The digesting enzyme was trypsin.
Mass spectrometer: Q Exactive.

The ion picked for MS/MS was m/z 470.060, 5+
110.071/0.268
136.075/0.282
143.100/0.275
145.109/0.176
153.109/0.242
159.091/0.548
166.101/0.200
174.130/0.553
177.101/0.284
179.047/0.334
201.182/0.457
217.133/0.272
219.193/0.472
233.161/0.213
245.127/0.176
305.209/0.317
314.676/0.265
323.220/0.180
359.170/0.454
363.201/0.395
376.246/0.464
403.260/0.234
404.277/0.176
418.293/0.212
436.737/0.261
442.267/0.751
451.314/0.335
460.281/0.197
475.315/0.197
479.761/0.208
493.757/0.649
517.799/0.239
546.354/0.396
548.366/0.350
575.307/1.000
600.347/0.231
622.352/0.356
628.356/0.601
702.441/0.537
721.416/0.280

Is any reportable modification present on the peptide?
Yes, the peptide is modified: an iTRAQ 8-plex tag on the N-terminus and an iTRAQ 8-plex tag on K14.

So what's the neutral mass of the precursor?
2345.264 Da, from (m/z − 1.00728) × 5.

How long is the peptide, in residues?
Its length is 14 residues.

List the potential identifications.
#1 [iTRAQ8plex]-HWPFNVINDNTRPK[iTRAQ8plex] [0.90]

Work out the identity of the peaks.
y1: 451.314
y2: 548.366
y4++: 403.260
y5++: 460.281
y6++: 517.799
b1: 442.267
b2++: 314.676
b3++: 363.201
b4++: 436.737
b5++: 493.757
y8-H2O++: 622.352
a2: 600.347
int(PF-CO): 217.133
int(PF): 245.127
int(PFN): 359.170
Imm-H: 110.071
Imm-W: 159.091
tag ion: 305.209